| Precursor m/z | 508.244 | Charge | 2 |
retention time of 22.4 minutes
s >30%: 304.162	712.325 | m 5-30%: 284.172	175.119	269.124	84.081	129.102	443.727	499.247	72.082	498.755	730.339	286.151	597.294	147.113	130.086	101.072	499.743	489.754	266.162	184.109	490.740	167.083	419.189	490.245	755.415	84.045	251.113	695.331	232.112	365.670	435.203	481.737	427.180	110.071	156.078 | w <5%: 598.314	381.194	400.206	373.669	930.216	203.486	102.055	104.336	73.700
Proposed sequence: ERPVDDER, near certain
PTMs: none
Formula: C40H66N14O17
Intensity explained: 52%
Bonds covered: 5 of 7
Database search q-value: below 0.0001
Organism: Staphylococcus aureus
Neutral mass: 1014.473 Da
Fragment matches: 175.119 is y1+ +R; 304.162 is y2+ +E; 419.189 is y3+ +D; 730.339 is y6+ +PVD; 365.670 is y6++; 443.727 is y7++ +R; 286.151 is b2+ +ER; 597.294 is b5+ +PVD; 712.325 is b6+ +D; 269.124 is b2-NH3+; 102.055 is a1+; 427.180 is int. PVDD; 72.082 is imm V; 84.045 is imm E-H2O

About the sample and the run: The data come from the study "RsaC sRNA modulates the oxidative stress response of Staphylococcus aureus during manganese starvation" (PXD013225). The material is from Staphylococcus aureus. Sample details: material: cytoplasmic proteins; method: label-free nanoLC-MS/MS. Digestion protease: trypsin.